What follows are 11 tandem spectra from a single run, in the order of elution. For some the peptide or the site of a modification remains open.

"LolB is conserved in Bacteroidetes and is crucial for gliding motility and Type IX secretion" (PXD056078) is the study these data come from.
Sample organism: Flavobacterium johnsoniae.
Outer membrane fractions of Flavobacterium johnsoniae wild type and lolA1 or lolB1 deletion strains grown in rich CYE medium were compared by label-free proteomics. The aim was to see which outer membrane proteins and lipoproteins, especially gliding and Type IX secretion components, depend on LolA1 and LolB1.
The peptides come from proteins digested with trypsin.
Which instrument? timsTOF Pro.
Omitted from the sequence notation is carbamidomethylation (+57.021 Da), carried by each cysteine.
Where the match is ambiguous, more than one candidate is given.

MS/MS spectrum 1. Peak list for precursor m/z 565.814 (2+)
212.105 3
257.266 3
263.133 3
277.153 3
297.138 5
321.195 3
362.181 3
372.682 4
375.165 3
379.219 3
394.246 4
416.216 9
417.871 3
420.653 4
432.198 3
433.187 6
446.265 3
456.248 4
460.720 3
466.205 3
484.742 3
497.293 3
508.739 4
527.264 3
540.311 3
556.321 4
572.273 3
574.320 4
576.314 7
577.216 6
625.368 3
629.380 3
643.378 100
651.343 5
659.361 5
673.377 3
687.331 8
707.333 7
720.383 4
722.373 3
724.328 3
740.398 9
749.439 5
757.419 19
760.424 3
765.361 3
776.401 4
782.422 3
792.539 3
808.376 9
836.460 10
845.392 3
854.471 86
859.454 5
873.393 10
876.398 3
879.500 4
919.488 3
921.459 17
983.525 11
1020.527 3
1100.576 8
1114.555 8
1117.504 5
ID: LYPNPIQTGK (0.90)
Assignments: 277.153 is b2+; 375.165 is internal YPN; 379.219 is y7++; 416.216 is y4-NH3+; 625.368 is y6-H2O+; 643.378 is y6+; 651.343 is internal PNPIQT; 740.398 is y7-NH3+; 757.419 is y7+; 836.460 is y8-H2O+; 854.471 is y8+

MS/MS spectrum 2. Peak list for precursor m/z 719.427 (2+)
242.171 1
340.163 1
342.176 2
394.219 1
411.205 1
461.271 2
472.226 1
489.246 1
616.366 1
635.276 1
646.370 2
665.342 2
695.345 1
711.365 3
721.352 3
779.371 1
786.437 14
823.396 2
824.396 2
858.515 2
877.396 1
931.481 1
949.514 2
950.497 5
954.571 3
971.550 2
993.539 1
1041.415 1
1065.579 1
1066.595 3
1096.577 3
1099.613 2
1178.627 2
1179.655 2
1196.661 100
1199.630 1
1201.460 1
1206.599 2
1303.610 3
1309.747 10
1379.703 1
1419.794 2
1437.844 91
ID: KIPGANAGIENILK (0.99)
Assignments: 340.163 is internal PGAN; 616.366 is y5+; 646.370 is b13++; 971.550 is y9+; 1099.613 is y11+; 1196.661 is y12+; 1309.747 is y13+; 1437.844 is p+
Another precursor seems to contribute: VNQFYPDITVNK/2 at m/z 719.37, with 342.176 is b3+; 461.271 is y4+; 489.246 is b4+; 786.437 is y7+

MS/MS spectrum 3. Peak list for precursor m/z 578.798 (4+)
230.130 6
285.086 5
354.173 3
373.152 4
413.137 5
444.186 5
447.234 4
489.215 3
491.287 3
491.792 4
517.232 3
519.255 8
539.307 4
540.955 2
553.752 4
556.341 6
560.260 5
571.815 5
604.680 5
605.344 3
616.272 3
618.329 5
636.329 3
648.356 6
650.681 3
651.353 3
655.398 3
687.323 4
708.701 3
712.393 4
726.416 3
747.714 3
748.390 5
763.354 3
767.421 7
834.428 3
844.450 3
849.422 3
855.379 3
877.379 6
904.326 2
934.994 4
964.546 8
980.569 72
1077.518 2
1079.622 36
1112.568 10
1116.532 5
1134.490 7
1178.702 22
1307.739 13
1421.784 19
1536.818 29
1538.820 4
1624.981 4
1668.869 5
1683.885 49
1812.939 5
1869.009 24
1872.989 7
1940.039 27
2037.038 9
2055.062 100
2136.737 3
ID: AWDAGKFDNEVVPVEVPQRR (0.99)
Assignments: 230.130 is a2+; 373.152 is b3+; 444.186 is b4+; 539.307 is y4-NH3+; 556.341 is y4+; 655.398 is y5+; 747.714 is y19+++; 767.421 is y6-NH3+; 934.994 is y16++; 980.569 is y8+; 1079.622 is y9+; 1112.568 is y19-NH3++; 1134.490 is b10+; 1178.702 is y10+; 1307.739 is y11+; 1421.784 is y12+; 1536.818 is y13+; 1683.885 is y14+; 1869.009 is y16+; 1940.039 is y17+; 2037.038 is y18-H2O+; 2055.062 is y18+

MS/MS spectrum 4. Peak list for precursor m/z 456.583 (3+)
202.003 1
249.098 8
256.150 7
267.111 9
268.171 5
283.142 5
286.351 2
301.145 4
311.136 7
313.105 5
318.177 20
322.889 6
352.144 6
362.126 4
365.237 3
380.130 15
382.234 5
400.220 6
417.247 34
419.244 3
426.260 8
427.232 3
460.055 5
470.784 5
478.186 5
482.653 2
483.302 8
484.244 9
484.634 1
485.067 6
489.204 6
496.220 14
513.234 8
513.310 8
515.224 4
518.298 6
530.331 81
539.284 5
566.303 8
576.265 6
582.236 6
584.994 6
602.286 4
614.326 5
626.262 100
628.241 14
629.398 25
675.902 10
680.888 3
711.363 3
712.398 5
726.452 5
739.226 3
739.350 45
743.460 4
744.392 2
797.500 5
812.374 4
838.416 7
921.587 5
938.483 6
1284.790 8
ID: HEMLDIVIVNGK (0.99)
Assignments: 249.098 is b2-H2O+; 267.111 is b2+; 318.177 is y3+; 400.220 is y4-NH3+; 417.247 is y4+; 489.204 is internal EMLD; 513.310 is y5-NH3+; 530.331 is y5+; 626.262 is b5+; 629.398 is y6+; 739.350 is b6+; 838.416 is b7+

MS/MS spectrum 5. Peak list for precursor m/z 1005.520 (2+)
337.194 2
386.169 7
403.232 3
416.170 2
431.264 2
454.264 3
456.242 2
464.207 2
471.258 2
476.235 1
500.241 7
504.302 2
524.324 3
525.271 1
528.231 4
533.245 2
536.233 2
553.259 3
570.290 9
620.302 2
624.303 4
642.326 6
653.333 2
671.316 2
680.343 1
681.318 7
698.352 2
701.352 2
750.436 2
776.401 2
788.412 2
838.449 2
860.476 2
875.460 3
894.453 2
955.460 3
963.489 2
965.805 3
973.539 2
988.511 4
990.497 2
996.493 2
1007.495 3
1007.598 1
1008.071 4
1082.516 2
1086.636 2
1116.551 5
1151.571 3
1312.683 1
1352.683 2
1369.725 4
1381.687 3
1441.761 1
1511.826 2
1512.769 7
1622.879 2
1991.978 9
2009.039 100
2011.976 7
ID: NAAELAAGPVQEAGTGIGDIR (0.90)
Assignments: 386.169 is b4+; 403.232 is y3+; 525.271 is internal PVQEA; 553.259 is b6-NH3+; 570.290 is b6+; 624.303 is b7-NH3+; 680.343 is b8-H2O+; 681.318 is b8-NH3+; 698.352 is b8+; 788.412 is y8+; 894.453 is b10+; 988.511 is y10+; 996.493 is p-H2O++; 1116.551 is y11+; 1151.571 is b12+; 1312.683 is y13+; 1352.683 is y14-NH3+; 1369.725 is y14+

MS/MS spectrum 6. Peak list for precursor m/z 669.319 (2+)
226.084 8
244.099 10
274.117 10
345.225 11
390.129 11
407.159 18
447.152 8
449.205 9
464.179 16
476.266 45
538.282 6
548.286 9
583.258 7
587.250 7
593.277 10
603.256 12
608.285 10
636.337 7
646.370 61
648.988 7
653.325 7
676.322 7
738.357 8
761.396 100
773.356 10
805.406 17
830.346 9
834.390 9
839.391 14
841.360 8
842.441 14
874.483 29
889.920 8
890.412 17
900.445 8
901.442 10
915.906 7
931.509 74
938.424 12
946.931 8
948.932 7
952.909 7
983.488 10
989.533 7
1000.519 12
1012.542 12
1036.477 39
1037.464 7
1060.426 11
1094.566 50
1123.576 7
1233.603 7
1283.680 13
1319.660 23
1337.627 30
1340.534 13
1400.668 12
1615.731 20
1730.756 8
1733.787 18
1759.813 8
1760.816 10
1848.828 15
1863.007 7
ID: NEYGIDGIMIGR (0.90)
Assignments: 226.084 is b2-H2O+; 345.225 is y3+; 390.129 is b3-NH3+; 407.159 is b3+; 447.152 is b4-NH3+; 449.205 is internal YGID; 464.179 is b4+; 476.266 is y4+; 646.370 is y6+; 761.396 is y7+; 874.483 is y8+; 931.509 is y9+; 1094.566 is y10+

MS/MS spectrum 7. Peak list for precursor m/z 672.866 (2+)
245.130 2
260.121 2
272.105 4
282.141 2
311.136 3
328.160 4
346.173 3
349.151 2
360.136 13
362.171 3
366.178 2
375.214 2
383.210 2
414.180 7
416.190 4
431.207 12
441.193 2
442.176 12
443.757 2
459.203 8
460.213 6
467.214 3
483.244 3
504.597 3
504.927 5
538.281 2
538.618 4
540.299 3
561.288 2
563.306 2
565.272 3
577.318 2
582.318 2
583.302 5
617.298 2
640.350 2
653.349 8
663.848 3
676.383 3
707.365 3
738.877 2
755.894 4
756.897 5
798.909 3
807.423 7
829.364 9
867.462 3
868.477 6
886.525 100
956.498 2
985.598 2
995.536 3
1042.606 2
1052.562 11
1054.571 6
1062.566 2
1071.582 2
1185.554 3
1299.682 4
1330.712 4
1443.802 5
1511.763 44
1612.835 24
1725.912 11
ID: MGNGVPILDTVTK (0.90)
Assignments: 328.160 is internal GNGV; 360.136 is b4+; 431.207 is a5+; 441.193 is b5-H2O+; 442.176 is b5-NH3+; 443.757 is y8++; 459.203 is b5+; 563.306 is y5+; 663.848 is p-H2O++; 676.383 is y6+; 886.525 is y8+; 985.598 is y9+; 1042.606 is y10+
Another precursor seems to contribute: ASMITPDFVGQTIAVHNGR/3 at m/z 672.01, with 483.244 is y4+; 653.349 is y6+; 995.536 is y9+; 1052.562 is y10+

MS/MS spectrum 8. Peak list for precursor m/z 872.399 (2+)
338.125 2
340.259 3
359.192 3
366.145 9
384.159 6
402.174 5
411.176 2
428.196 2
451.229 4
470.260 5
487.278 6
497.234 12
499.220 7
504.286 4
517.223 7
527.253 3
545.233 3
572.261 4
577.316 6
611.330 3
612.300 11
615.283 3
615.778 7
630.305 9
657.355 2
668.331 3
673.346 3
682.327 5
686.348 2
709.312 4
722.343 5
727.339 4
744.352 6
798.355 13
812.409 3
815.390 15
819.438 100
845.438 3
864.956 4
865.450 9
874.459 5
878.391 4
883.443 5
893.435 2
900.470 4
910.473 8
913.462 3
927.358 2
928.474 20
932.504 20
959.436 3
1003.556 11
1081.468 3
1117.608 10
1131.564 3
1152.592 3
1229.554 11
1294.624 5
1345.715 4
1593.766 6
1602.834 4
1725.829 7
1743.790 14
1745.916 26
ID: EQGSIPMTCYPFWK (0.60)
Assignments: 384.159 is b4-H2O+; 497.234 is b5-H2O+; 577.316 is y4+; 612.300 is b6+; 615.283 is y9++; 1229.554 is y9+; 1743.790 is p+

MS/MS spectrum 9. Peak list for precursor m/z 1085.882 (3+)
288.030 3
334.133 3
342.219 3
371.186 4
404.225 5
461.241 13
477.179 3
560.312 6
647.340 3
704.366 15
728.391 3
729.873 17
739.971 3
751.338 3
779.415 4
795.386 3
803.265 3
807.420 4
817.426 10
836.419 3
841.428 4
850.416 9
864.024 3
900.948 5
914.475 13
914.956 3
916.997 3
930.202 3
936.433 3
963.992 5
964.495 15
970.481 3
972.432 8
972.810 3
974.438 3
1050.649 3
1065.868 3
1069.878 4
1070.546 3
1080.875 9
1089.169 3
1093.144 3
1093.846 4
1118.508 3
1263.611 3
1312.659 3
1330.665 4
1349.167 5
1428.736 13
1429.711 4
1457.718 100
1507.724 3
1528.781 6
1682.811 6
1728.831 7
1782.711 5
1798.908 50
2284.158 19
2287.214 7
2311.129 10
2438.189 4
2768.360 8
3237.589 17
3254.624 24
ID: GETSIAGNNQPLFVVDGVPVDNSQLGSVGGATR (0.90)
Assignments: 404.225 is y4+; 461.241 is y5+; 560.312 is y6+; 647.340 is y7+; 704.366 is y8+; 807.420 is y17++; 914.475 is y19++; 963.992 is y20++; 972.432 is b10+; 1349.167 is y27++; 1428.736 is b14+; 1457.718 is y15+; 1682.811 is b17-NH3+; 1728.831 is y18+; 1798.908 is b18+; 2284.158 is y23+; 2311.129 is b23+; 2768.360 is y28+

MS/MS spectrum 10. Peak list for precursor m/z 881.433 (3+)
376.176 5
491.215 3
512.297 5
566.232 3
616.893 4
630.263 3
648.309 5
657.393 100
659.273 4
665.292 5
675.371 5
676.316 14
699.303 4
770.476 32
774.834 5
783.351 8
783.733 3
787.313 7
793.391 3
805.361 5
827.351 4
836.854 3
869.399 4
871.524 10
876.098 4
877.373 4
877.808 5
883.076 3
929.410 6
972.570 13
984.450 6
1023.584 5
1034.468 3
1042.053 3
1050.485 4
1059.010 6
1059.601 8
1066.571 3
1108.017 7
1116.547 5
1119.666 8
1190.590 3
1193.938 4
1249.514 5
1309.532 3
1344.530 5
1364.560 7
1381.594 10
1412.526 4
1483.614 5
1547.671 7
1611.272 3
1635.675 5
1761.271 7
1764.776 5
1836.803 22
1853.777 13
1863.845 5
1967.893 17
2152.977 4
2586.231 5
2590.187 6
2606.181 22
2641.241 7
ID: DLFNWENNNFSTTSTTLPSVNIK (0.90)
Assignments: 648.309 is a5+; 657.393 is y6+; 659.273 is b5-NH3+; 676.316 is b5+; 770.476 is y7+; 805.361 is b6+; 871.524 is y8+; 972.570 is y9+; 1059.601 is y10+; 1364.560 is b11-NH3+; 1381.594 is b11+; 1967.893 is b17-H2O+; 2152.977 is b19-NH3+

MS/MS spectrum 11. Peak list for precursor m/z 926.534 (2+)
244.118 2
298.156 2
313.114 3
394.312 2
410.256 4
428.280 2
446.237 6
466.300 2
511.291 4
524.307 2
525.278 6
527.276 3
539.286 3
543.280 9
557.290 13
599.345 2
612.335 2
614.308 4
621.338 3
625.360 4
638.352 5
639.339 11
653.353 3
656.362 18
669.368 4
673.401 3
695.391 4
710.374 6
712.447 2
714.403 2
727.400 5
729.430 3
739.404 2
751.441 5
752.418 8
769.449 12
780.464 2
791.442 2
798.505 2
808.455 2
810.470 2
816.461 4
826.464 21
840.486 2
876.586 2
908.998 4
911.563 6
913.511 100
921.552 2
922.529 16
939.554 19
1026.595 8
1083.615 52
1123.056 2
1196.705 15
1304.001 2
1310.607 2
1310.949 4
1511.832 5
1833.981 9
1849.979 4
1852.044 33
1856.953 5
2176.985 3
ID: LVENSLLGLPSGLIEAAR (0.90)
Assignments: 446.237 is y4+; 543.280 is b5+; 638.352 is b6-H2O+; 639.339 is b6-NH3+; 656.362 is b6+; 729.430 is y7+; 751.441 is b7-H2O+; 752.418 is b7-NH3+; 769.449 is b7+; 808.455 is b8-H2O+; 816.461 is y8+; 826.464 is b8+; 911.563 is a9+; 913.511 is y9+; 921.552 is b9-H2O+; 922.529 is b9-NH3+; 939.554 is b9+; 1026.595 is y10+; 1083.615 is y11+; 1196.705 is y12+